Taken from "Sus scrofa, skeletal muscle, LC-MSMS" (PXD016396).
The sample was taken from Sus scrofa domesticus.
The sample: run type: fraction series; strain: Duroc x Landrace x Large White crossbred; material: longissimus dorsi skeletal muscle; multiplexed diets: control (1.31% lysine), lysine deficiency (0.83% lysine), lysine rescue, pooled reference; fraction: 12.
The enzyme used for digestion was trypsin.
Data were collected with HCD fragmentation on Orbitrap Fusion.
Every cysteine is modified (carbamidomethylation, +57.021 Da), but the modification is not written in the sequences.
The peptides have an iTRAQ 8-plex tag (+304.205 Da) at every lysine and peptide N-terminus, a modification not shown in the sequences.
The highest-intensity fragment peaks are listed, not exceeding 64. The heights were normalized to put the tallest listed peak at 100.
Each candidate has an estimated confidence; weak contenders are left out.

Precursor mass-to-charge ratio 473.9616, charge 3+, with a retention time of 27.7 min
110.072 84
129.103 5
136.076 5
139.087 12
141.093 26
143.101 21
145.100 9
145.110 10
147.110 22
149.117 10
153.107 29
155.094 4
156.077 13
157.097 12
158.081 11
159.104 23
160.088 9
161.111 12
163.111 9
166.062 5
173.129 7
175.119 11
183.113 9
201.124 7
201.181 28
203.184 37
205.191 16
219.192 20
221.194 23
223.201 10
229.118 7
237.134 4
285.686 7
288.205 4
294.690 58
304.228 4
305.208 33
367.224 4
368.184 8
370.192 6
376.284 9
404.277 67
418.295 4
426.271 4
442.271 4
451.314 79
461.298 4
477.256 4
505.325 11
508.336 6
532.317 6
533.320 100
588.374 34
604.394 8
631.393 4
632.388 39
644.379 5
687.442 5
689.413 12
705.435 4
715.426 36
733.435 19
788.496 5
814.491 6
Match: VEVTVHK
Posterior probability: 99%
Other candidates: none found
Modifications: only the fixed ones
Cleavages seen: 6 of 6
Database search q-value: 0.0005
Measured neutral mass: 1418.863 Da
Peptide ends: one end was not made by the enzyme
Order not shown by the fragments: none
What each peak is: 451.314 = y1; 588.374 = y2; 294.690 = y2++; 687.442 = y3; 788.496 = y4; 404.277 = b1; 533.320 = b2; 632.388 = b3; 733.435 = b4; 715.426 = b4-H2O; 814.491 = b5-H2O; 376.284 = a1; 505.325 = a2; 604.394 = a3; 173.129 = int. VT-CO; 183.113 = int. VT-H2O; 201.124 = int. VT; 229.118 = int. EV; 237.134 = int. VH; 110.072 = imm. H